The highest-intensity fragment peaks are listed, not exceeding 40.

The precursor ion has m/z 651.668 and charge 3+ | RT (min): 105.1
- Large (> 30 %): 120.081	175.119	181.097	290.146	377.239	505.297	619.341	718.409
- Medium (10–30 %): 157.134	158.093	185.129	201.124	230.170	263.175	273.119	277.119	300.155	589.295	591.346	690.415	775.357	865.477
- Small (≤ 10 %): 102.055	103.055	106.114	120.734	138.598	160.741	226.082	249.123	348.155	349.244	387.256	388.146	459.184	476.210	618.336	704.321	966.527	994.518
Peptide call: [+229.1629]-FQNVFEALADIADDR
How sure: near certain
Backbone bonds with an ion: 12 of 14
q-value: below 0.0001
Taxon: Drosophila melanogaster
Neutral mass: 1951.982 Da
Residues whose order the peaks leave open: A7-L8, A12-D13
Ion assignments:
- y1, 175.119
- y2, 290.146
- y4, 476.210
- y5, 589.295
- y6, 704.321
- y7, 775.357
- b1, 377.239
- b2, 505.297
- b3, 619.341
- b4, 718.409
- b5, 865.477
- b6, 994.518
- y1-NH3, 158.093
- y2-NH3, 273.119
- y3-NH3, 388.146
- y4-NH3, 459.184
- a1, 349.244
- a3, 591.346
- a4, 690.415
- a6, 966.527
- internal AL-CO, 157.134
- internal AL, 185.129
- internal FE-CO, 249.123
- internal FE, 277.119
- internal LAD, 300.155
- internal FEA, 348.155
- immonium E, 102.055
- immonium F, 120.081
- whole tag, 230.170

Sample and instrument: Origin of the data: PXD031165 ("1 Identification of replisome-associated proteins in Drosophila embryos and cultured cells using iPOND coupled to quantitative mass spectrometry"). Sample from Drosophila melanogaster. Proteolytic enzyme: trypsin. The method of fragmentation was HCD.